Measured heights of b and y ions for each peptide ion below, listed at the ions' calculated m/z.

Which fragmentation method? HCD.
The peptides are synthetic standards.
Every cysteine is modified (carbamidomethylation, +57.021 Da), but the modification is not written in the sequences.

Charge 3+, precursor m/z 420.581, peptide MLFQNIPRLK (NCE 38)
147.1128	117 "y1+"
245.1318	119 "b2+"
257.1790	26 "y4++"
260.1969	41 "y2+"
416.2980	50 "y3+"
513.3508	999 "y4+"
626.4348	175 "y5+"
740.4777	606 "y6+"
868.5363	218 "y7+"
1015.6047	43 "y8+"

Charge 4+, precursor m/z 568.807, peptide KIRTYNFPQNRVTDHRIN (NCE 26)
133.0608	72 "y1+"
270.1561	11 "y4++"
331.7029	15 "b5++"
388.7243	59 "b6++"
450.5726	252 "y11+++"
462.2585	298 "b7++"
499.5954	47 "y12+++"
510.7849	20 "b8++"
539.3049	250 "y4+"
540.2986	80 "b13+++"
562.7996	40 "y9++"
578.6409	190 "b14+++"
626.8289	115 "y10++"
654.3318	17 "y5+"
675.3553	999 "y11++"
676.3609	155 "b16+++"
677.6804	62 "y16+++"
715.3751	143 "y17+++"
748.8895	87 "y12++"
759.4204	89 "b12++"
776.4413	59 "b6+"
805.9109	17 "y13++"
867.4577	17 "b14++"
923.5098	54 "b7+"

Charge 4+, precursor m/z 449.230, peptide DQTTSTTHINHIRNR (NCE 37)
175.1190	73 "y1+"
244.0928	309 "b2+"
279.6772	26 "y4++"
289.1619	74 "y2+"
353.8688	394 "y8+++"
387.5514	259 "y9+++"
405.2281	451 "y6++"
421.2339	113 "y10+++"
445.2630	26 "y3+"
450.2446	191 "y11+++"
461.7701	838 "y7++"
483.9272	29 "y12+++"
530.2996	904 "y8++"
580.8234	819 "y9++"
631.3472	570 "y10++"
674.8633	999 "y11++"
725.3871	166 "y12++"
809.4489	67 "y6+"

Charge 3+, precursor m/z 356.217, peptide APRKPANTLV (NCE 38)
118.0863	999 "y1+"
169.0972	174 "b2+"
275.6766	64 "b5++"
311.1952	180 "b6++"
325.1983	262 "b3+"
368.2166	321 "b7++"
453.2932	231 "b4+"
621.3831	188 "b6+"
735.4260	132 "b7+"

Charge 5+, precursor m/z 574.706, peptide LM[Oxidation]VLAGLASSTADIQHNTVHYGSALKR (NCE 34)
175.1190	999 "y1+"
261.1267	427 "b2+"
311.1751	177 "y8+++"
360.1952	280 "b3+"
397.7296	102 "y7++"
466.2591	520 "y8++"
473.2792	81 "b4+"
541.9620	202 "y14+++"
544.3163	236 "b5+"
566.3171	571 "y10++"
580.3043	409 "y15+++"
601.3378	737 "b6+"
603.9833	591 "y16+++"
623.3386	432 "y11++"
631.3886	763 "y6+"
637.6659	496 "y17+++"
666.6766	363 "y18+++"
691.8680	780 "y12++"
695.6873	357 "y19+++"
719.3663	245 "y20+++"
755.8973	302 "y13++"
794.4519	644 "y7+"
812.4393	331 "y14++"
812.9218	309 "b16++"
869.9432	257 "b17++"
869.9528	257 "y15++"
870.4647	469 "y25+++"
905.4714	303 "y16++"
931.5108	447 "y8+"
999.5112	135 "y18++"
1245.6698	157 "y11+"

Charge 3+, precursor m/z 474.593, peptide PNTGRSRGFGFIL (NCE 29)
132.1019	218 "y1+"
212.1030	9 "b2+"
245.1860	31 "y2+"
313.1506	1 "b3+"
385.2068	4 "b7++"
413.7176	2 "b8++"
487.2518	2 "b9++"
515.7625	151 "b10++"
555.3143	4 "y10++"
589.2967	999 "b11++"
605.8382	38 "y11++"
645.8387	336 "b12++"
662.8597	86 "y12++"
769.4064	1 "b7+"
1030.5177	1 "b10+"
1177.5861	3 "b11+"

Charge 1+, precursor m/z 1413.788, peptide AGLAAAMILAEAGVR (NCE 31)
175.1190	464 "y1+"
384.2242	134 "b5+"
402.2459	999 "y4+"
455.2613	295 "b6+"
586.3018	382 "b7+"
699.3858	568 "b8+"
812.4698	347 "b9+"
883.5070	194 "b10+"
1030.5714	134 "y10+"

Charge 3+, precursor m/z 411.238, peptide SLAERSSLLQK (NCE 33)
147.1128	615 "y1+"
201.1234	293 "b2+"
272.1605	68 "b3+"
275.1714	99 "y2+"
388.2554	78 "y3+"
416.2560	80 "y7++"
480.7773	71 "y8++"
516.2958	999 "y9++"
572.8379	107 "y10++"
588.3715	210 "y5+"
644.3362	865 "b6+"
675.4036	51 "y6+"

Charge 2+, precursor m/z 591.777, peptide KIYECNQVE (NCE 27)
148.0604	789 "y1+"
242.1863	167 "b2+"
247.1288	511 "y2+"
347.6651	28 "b5++"
375.1874	28 "y3+"
404.6866	496 "b6++"
405.2496	302 "b3+"
468.7158	977 "b7++"
489.2303	23 "y4+"
518.2501	141 "b8++"
534.2922	253 "b4+"
649.2610	32 "y5+"
694.3229	164 "b5+"
778.3036	21 "y6+"
808.3658	199 "b6+"
936.4244	999 "b7+"
941.3669	18 "y7+"
1035.4928	311 "b8+"

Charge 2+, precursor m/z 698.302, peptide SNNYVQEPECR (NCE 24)
175.1190	22 "y1+"
202.0822	251 "b2+"
316.1252	214 "b3+"
335.1496	45 "y2+"
464.1922	23 "y3+"
479.1885	361 "b4+"
561.2449	678 "y4+"
578.2569	149 "b5+"
597.7640	77 "y9++"
690.2875	461 "y5+"
706.3155	44 "b6+"
818.3461	999 "y6+"
835.3581	111 "b7+"
917.4146	649 "y7+"
1080.4779	199 "y8+"
1194.5208	113 "y9+"